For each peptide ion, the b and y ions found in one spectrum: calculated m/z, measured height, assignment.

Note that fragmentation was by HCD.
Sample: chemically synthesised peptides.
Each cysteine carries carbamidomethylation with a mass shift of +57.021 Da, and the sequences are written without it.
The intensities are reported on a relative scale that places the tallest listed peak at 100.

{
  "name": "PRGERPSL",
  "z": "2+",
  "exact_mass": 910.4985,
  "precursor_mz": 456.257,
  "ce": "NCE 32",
  "peakList": [[132.102, 14, "y1"], [219.134, 11, "y2"], [254.161, 41, "b2"], [298.667, 66, "b5(2+)"], [316.187, 38, "y3"], [347.193, 7, "b6(2+)"], [390.709, 46, "b7(2+)"], [407.730, 30, "y7(2+)"], [440.225, 22, "b4"], [472.288, 18, "y4"], [596.326, 12, "b5"], [601.330, 7, "y5"], [658.352, 100, "y6"], [780.411, 4, "b7"]]
}

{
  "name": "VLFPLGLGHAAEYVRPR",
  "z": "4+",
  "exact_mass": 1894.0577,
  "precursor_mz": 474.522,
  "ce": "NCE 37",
  "peakList": [[175.119, 4, "y1"], [213.160, 29, "b2"], [272.172, 11, "y2"], [345.706, 6, "y5(2+)"], [366.865, 6, "y9(3+)"], [385.872, 7, "y10(3+)"], [423.567, 3, "y11(3+)"], [428.273, 2, "y3"], [442.574, 13, "y12(3+)"], [445.746, 7, "y7(2+)"], [480.269, 10, "y13(3+)"], [481.264, 21, "y8(2+)"], [512.620, 11, "y14(3+)"], [527.341, 2, "y4"], [549.794, 17, "y9(2+)"], [578.305, 49, "y10(2+)"], [634.847, 15, "y11(2+)"], [663.357, 100, "y12(2+)"], [690.405, 7, "y5"], [719.899, 54, "y13(2+)"], [768.426, 15, "y14(2+)"], [819.447, 4, "y6"], [890.484, 7, "y7"], [961.521, 8, "y8"]]
}

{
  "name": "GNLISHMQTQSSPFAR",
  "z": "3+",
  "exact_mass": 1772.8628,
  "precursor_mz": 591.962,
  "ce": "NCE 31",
  "peakList": [[172.072, 61, "b2"], [175.119, 27, "y1"], [245.642, 21, "y4(2+)"], [285.156, 37, "b3"], [393.224, 7, "y3"], [490.277, 80, "y4"], [577.309, 33, "y5"], [645.306, 25, "y11(2+)"], [664.341, 100, "y6"], [688.822, 39, "y12(2+)"], [745.364, 32, "y13(2+)"], [753.371, 12, "b7"], [792.400, 31, "y7"], [801.906, 17, "y14(2+)"], [881.430, 13, "b8"], [893.448, 35, "y8"], [982.477, 13, "b9"], [1021.506, 22, "y9"], [1152.547, 21, "y10"]]
}